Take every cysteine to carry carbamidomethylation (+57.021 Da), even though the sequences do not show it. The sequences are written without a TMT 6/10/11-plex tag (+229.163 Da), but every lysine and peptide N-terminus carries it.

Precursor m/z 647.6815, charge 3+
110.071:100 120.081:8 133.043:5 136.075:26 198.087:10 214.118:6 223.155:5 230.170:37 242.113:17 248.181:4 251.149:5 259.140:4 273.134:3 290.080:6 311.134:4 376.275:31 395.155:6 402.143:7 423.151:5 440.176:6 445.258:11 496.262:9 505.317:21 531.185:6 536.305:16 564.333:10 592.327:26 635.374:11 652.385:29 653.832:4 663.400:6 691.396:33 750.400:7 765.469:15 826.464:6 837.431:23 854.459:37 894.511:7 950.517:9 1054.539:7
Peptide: TNFVYHLSDVCK [near certain]
Monoisotopic mass: 1940.0232 Da | Precursor error: -0.3 ppm | Matched intensity: 72% | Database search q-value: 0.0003 | Measured neutral mass: 1940.023 Da
Ion assignments: 110.071 -> immonium H | 120.081 -> immonium F | 133.043 -> immonium C(cam) | 136.075 -> immonium Y | 223.155 -> internal HL-CO | 230.170 -> cleaved tag | 251.149 -> internal HL | 376.275 -> y1 | 445.258 -> b2 | 496.262 -> b6++ | 536.305 -> y2 | 564.333 -> a3 | 592.327 -> b3 | 635.374 -> y3 | 653.832 -> b9++ | 663.400 -> a4 | 691.396 -> b4 | 750.400 -> y4 | 826.464 -> a5 | 837.431 -> y5 | 854.459 -> b5 | 950.517 -> y6

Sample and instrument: The specimen is from Felis catus. Experimental condition: material: serum. Proteolysis: trypsin. Data acquired on Q Exactive.